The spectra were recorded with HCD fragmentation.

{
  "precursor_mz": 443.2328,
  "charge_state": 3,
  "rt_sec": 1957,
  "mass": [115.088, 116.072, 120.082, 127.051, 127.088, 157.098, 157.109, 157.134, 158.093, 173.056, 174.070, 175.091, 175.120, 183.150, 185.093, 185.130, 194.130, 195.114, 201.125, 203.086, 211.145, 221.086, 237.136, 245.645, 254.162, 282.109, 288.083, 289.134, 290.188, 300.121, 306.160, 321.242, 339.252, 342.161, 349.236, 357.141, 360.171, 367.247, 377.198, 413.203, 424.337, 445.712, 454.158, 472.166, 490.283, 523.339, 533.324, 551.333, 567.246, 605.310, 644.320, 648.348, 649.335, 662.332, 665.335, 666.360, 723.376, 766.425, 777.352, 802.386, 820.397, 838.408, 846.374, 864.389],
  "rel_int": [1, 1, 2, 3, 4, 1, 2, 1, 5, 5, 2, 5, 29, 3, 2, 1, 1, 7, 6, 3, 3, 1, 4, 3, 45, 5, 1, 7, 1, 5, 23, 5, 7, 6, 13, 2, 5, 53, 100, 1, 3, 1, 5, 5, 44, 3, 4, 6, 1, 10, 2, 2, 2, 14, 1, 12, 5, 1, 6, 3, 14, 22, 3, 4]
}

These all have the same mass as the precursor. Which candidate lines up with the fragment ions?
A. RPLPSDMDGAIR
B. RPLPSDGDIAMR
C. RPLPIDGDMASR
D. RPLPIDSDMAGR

RPLPSDGDIAMR, candidate B. For the b and y ions, the match counts are 8 for A, 15 for B, 4 for C and 4 for D.

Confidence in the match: 0.99
Ion assignments:
  377.198 y(3)
  367.247 b(3)
  254.162 b(2)
  490.283 y(4)
  175.120 y(1)
  306.160 y(2)
  838.408 b(8)
  820.397 b(8)-H2O
  662.332 y(6)
  349.236 b(3)-H2O
  666.360 b(6)
  605.310 y(5)
  339.252 a(3)
  289.134 y(2)-NH3
  551.333 b(5)
  777.352 y(7)
  282.109 PSD-H2O internal
  158.093 y(1)-NH3
  360.171 y(3)-NH3
  300.121 PSD internal
  472.166 PSDGD internal
  723.376 b(7)
  173.056 DG internal
  175.091 AM-CO internal
  533.324 b(5)-H2O
  237.136 b(2)-NH3
  864.389 y(8)
  245.645 y(4)++
  211.145 PL internal
  523.339 a(5)
  203.086 AM internal
  183.150 PL-CO internal
  846.374 y(8)-H2O
  185.093 PS internal
  157.109 y(1)-H2O
  648.348 b(6)-H2O
  644.320 y(6)-H2O
  357.141 PSDG internal
  649.335 b(6)-NH3
  288.083 DGD internal
  413.203 LPSD internal
  185.130 IA internal
  157.098 PS-CO internal
  157.134 IA-CO internal